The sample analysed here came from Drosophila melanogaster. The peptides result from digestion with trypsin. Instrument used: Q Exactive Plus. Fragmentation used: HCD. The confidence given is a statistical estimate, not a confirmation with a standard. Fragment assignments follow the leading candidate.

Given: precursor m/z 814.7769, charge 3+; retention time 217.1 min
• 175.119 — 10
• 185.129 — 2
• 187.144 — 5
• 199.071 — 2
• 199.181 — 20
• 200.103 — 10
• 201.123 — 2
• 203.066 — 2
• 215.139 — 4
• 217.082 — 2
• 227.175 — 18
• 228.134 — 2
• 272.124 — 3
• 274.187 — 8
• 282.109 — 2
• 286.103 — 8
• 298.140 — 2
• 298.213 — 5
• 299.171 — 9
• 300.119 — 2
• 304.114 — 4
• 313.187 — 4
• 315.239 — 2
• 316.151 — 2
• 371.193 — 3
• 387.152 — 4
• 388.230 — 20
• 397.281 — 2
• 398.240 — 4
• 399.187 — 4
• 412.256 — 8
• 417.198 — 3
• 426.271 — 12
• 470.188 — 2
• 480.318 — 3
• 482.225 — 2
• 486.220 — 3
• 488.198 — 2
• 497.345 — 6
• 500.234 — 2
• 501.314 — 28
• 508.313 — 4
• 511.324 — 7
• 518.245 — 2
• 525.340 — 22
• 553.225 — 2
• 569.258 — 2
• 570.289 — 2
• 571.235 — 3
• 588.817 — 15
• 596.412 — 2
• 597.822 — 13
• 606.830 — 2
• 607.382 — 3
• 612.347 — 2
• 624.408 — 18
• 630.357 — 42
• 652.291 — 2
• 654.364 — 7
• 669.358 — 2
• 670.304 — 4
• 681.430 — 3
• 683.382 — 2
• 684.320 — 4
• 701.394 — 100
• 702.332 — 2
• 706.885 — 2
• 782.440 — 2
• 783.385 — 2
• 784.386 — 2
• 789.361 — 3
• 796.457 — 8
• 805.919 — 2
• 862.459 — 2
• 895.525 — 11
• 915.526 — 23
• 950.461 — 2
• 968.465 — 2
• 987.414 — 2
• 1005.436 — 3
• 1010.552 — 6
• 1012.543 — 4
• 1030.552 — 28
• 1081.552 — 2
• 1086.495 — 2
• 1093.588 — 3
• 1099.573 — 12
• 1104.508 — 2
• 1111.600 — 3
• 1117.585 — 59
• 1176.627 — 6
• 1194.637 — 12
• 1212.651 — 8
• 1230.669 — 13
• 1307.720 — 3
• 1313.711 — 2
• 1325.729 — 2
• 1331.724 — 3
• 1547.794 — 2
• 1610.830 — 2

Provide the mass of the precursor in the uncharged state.
2441.309 Da [(m/z − 1.00728) × 3].

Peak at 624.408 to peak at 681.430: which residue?
Peak-to-peak difference 57.022; matches glycine (G), residue mass 57.021.

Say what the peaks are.
701.394 → y6
1117.585 → y10
630.357 → y5
501.314 → y4
1030.552 → y9
915.526 → y8
525.340 → b5
199.181 → a2
388.230 → y3
227.175 → b2
624.408 → b6
1230.669 → y11
426.271 → b4
1099.573 → y10-H2O
1194.637 → b12-H2O
895.525 → b9
175.119 → y1
200.103 → AQ internal
299.171 → AQV internal
796.457 → b8
412.256 → IAQV internal
286.103 → SDT-H2O internal
1212.651 → b12
274.187 → y2
1010.552 → b10
497.345 → a5
298.213 → b3
187.144 → TL-CO internal
313.187 → IAQ internal
1012.543 → y9-H2O
508.313 → b5-NH3
304.114 → SDT internal
215.139 → TL internal
398.240 → AQVV internal
387.152 → GDVD internal
1331.724 → y12
1093.588 → b11-H2O
272.124 → VGD internal
1111.600 → b11
681.430 → b7
607.382 → b6-NH3
371.193 → VVGD internal
1307.720 → b13-H2O
417.198 → VDTT internal
683.382 → y6-H2O
1325.729 → b13
228.134 → QV internal
606.830 → y11-H2O(2+)
596.412 → a6
1547.794 → y14
201.123 → LS internal
203.066 → SD internal
612.347 → y5-H2O
217.082 → DT internal
185.129 → IA internal
298.140 → VDT-H2O internal
1610.830 → b16-H2O
1313.711 → y12-H2O
199.071 → DT-H2O internal
316.151 → VDT internal

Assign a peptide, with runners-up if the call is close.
{"LIAQVVGDVDTTLSDTLAELNVR": "firm, 99%"}

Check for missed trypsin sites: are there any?
No missed cleavages.